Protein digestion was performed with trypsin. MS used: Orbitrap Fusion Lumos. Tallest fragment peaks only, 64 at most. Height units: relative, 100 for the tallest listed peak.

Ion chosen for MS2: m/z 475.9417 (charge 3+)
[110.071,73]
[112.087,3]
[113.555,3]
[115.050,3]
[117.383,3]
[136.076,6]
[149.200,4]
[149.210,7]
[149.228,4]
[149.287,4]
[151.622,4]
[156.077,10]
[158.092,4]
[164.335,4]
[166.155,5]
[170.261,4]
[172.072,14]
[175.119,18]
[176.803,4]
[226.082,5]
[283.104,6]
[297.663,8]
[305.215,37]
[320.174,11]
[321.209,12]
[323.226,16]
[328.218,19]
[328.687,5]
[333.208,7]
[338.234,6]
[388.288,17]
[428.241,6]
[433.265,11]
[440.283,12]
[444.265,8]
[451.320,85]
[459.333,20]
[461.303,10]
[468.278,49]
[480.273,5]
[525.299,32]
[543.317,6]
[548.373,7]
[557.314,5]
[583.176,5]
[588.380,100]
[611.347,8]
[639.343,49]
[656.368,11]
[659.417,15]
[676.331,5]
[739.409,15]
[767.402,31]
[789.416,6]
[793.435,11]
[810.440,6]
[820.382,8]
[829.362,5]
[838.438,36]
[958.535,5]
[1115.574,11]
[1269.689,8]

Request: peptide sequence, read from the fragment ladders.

For the precursor at m/z 475.9417 in charge state 3+, the neutral mass is 1424.803 Da.

The y ions, taken from the C-terminus, build up from water plus a proton (19.018):
y1 451.320: +432.302 = K(+304.21)
y2 588.380: +137.060 = H
y3 659.417: +71.037 = A
y? 958.535: +299.118 = a gap (residues unknown)
End of the y ladder to MH+: 467.28 = Y with the terminal +304.21

b ions in order from the N-terminus, measured from a proton (1.007):
b1 468.278: +467.271 = Y with the terminal +304.21
b2 525.299: +57.021 = G
b3 639.343: +114.044 = N
b4 767.402: +128.059 = Q
b5 838.438: +71.036 = A
The whole peptide (MH+ - H2O) lies 569.36 above the last b ion, matching a gap, perhaps H + K(+304.21)

The matching sequence is (+304.21)-YGNQAHK(+304.21), which has a calculated mass of 1424.802 Da.

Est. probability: 99%
Assignments: 451.32 -> y1 | 588.38 -> y2 | 659.42 -> y3 | 958.54 -> y6 | 468.28 -> b1 | 525.30 -> b2 | 639.34 -> b3 | 767.40 -> b4 | 838.44 -> b5 | 440.28 -> a1 | 611.35 -> a3 | 739.41 -> a4 | 810.44 -> a5 | 172.07 -> int GN | 110.07 -> imm H | 136.08 -> imm Y | 305.22 -> whole tag